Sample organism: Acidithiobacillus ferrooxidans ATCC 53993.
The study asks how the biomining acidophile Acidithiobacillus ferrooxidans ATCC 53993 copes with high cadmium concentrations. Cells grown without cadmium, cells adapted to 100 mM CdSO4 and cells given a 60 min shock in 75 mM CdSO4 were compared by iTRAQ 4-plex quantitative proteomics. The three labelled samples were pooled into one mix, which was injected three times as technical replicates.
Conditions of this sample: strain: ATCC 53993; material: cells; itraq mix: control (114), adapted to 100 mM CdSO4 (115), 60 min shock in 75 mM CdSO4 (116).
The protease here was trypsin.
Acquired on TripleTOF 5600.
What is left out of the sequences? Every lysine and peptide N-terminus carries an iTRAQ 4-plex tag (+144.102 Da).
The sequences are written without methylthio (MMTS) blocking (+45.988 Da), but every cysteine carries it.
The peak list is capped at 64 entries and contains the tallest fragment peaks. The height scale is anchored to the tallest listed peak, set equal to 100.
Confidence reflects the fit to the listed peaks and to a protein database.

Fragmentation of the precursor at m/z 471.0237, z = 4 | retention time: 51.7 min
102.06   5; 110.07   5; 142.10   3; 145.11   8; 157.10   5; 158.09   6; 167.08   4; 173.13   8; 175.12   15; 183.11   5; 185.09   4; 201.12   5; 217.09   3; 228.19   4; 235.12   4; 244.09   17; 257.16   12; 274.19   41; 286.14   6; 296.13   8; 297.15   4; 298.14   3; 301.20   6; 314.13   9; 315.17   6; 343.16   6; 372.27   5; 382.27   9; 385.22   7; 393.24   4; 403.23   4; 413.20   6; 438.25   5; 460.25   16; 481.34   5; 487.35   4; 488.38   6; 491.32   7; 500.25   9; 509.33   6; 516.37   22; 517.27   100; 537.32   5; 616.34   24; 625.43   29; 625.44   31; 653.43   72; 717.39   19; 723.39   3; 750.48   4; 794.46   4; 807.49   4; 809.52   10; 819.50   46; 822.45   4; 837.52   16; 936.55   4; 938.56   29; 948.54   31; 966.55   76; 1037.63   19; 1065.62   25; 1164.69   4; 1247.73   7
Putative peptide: VKHPSEVVTVGGEVR (0.99)
PTMs: only the fixed ones
Chemical formula: C77[13C]6H141N23[15N]2O24
Precursor mass error: -3.5 ppm
Bonds covered: 13 of 14
Order not shown by the fragments: V1-K2
Marked peaks: 175.12 [y1], 274.19 [y2], 403.23 [y3], 460.25 [y4], 517.27 [y5], 616.34 [y6], 717.39 [y7], 516.37 [b2], 653.43 [b3], 750.48 [b4], 837.52 [b5], 966.55 [b6], 1065.62 [b7], 1164.69 [b8], 158.09 [y1-NH3], 257.16 [y2-NH3], 385.22 [y3-H2O], 500.25 [y5-NH3], 819.50 [b5-H2O], 948.54 [b6-H2O], 1247.73 [b9-H2O], 488.38 [a2], 625.44 [a3], 809.52 [a5], 938.56 [a6], 1037.63 [a7], 173.13 [int. VT-CO], 201.12 [int. VT], 235.12 [int. HP], 244.09 [int. GGE], 296.13 [int. PSE-H2O], 314.13 [int. PSE], 315.17 [int. TVGG], 343.16 [int. VGGE], 413.20 [int. PSEV], 110.07 [immonium H]